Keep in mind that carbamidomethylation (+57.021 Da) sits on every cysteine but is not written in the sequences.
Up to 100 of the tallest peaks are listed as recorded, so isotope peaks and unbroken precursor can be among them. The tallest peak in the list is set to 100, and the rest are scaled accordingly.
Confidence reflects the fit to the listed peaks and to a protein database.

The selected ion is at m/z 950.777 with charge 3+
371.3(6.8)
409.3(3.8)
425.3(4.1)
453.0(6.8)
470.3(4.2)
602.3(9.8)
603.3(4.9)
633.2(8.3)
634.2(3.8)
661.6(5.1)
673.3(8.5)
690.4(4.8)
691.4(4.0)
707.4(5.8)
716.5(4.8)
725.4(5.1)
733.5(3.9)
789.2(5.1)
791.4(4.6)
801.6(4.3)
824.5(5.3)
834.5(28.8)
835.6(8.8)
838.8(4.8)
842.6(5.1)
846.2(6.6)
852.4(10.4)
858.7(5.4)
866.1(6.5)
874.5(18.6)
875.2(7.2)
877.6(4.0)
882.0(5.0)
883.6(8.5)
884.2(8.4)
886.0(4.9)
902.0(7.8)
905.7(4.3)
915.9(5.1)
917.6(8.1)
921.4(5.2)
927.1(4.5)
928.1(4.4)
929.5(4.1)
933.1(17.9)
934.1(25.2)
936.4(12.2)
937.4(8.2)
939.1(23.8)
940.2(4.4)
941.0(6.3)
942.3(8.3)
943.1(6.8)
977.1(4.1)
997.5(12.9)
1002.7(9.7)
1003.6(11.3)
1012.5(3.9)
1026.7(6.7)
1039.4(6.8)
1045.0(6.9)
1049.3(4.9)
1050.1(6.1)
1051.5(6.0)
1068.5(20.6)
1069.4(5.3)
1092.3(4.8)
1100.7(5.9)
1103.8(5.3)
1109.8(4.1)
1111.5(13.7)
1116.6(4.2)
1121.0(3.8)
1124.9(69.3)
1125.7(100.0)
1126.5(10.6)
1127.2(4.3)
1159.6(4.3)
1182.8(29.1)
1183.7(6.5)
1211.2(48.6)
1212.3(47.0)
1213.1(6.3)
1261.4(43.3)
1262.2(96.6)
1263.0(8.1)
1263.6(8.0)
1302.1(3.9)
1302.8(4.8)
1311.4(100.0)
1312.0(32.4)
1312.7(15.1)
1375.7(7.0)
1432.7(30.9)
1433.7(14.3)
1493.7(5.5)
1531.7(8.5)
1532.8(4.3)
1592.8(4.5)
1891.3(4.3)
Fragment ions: y6 at 824.5, y10^2 at 633.2, y12^2 at 725.4, y19^2 at 1124.9, y20^2 at 1182.8, y21^2 at 1211.2, y22^2 at 1261.4, y23^2 at 1311.4, y23^3 at 874.5, b6 at 602.3, b16^2 at 842.6, y7-H2O at 921.4, y12-NH3 at 1432.7, y16-H2O^2 at 936.4, b6 M+1 at 603.3, y12-NH3 M+1 at 1433.7
Proposed peptides:
#1 TQVTGDPFDPNTQQGPQ[Deamidated]VDEEQYKK 50%
#2 TQVTGDPFDPNTQQ[Deamidated]GPQVDEEQYKK 30%
#3 TQVTGDPFDPNTQQGPQVDEEQ[Deamidated]YKK 5%
Positional isomers that this scan does not fully resolve.

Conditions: The sample derives from Magallana gigas. Experimental condition: material: gill mitochondria; extract: phosphoprotein-enriched mitochondrial proteins. The digestion used trypsin. Fragment m/z values are accurate only to about 0.5.